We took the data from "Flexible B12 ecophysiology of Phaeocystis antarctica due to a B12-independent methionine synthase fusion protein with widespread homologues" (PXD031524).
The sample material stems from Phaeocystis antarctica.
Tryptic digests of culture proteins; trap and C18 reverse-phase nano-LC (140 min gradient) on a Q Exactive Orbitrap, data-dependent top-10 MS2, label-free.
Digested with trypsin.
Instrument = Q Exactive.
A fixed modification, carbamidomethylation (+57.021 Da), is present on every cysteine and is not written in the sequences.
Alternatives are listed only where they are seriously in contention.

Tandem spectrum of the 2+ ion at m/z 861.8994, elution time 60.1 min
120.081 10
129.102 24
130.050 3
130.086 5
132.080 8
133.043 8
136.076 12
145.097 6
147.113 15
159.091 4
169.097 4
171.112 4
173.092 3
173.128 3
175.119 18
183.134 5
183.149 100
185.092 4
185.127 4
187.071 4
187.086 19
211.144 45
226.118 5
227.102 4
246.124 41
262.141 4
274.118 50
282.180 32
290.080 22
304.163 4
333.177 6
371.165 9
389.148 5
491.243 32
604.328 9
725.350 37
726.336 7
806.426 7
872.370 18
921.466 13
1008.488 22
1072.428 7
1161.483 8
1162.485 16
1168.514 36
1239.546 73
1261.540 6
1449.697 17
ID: SWPIACSDTTLGTADK
Conf.: highly likely
Mods: only the fixed ones
Formula: C73H115N19O27S
Measured neutral mass: 1721.784 Da
Residues whose order the peaks leave open: S1-W2, G12-T13
Fragment matches: 129.102 [y1-H2O]; 130.086 [y1-NH3]; 133.043 [C(cam) immonium]; 145.097 [int(TA-CO)]; 147.113 [y1]; 159.091 [W immonium]; 171.112 [int(LG)]; 173.092 [int(TA)]; 183.149 [int(PI-CO)]; 185.127 [int(IA)]; 187.071 [int(AD)]; 211.144 [int(PI)]; 246.124 [a2]; 262.141 [y2]; 274.118 [b2]; 282.180 [int(PIA)]; 333.177 [y3]; 371.165 [b3]; 491.243 [y5]; 604.328 [y6]; 725.350 [y14^2]; 806.426 [y8]; 921.466 [y9]; 1008.488 [y10]; 1168.514 [y11]; 1239.546 [y12]; 1449.697 [y14]